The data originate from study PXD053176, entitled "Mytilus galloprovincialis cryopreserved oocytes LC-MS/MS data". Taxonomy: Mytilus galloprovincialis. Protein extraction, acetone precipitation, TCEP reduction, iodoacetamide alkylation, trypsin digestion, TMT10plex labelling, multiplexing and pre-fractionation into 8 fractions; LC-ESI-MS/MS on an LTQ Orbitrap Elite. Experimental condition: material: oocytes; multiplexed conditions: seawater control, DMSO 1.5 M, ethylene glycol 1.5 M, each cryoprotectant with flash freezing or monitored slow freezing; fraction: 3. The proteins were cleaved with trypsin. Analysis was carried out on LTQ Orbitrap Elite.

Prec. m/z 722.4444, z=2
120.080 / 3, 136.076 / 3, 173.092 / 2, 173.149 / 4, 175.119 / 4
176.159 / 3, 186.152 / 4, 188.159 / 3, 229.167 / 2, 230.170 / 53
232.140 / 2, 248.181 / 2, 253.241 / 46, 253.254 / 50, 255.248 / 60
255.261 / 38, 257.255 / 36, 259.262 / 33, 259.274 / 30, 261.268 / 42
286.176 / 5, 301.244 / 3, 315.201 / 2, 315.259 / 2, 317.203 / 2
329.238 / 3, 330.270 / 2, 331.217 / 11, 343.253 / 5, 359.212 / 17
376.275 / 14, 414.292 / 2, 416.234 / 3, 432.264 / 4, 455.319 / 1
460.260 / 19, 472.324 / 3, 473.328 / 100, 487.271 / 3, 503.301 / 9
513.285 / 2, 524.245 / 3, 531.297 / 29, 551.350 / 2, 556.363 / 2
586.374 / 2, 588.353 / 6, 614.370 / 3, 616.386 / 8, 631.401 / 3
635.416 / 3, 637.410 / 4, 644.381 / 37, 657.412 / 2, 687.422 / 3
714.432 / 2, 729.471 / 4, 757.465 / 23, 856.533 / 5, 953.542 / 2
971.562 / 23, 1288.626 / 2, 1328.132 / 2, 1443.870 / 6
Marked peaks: 376.28: y(1) | 473.33: y(2) | 588.35: y(3) | 687.42: y(4) | 359.21: b(1) | 460.26: b(2) | 531.30: b(3) | 644.38: b(4) | 757.47: b(5) | 856.53: b(6) | 971.56: b(7) | 455.32: y(2)-18 | 513.29: b(3)-18 | 953.54: b(7)-18 | 331.22: a(1) | 432.26: a(2) | 503.30: a(3) | 616.39: a(4) | 729.47: a(5) | 286.18: internal TAL | 230.17: tag ion
Top hit: [+229.1629]-ETALLVDPK[+229.1629]
Estimated confidence: very strong, 99%
PTMs: a TMT 6/10/11-plex tag on the N-terminus and a TMT 6/10/11-plex tag on K9; Molecular formula: C60[13C]8H116N12[15N]2O19; Calculated monoisotopic mass: 1442.8750 Da; Error: -0.5 ppm; Backbone bonds with an ion: 8 of 8; From protein: Aminopeptidase (MGAL_10B019629, A0A8B6D196); Precursor neutral mass: 1442.874 Da; Order not fixed by the main ion series: none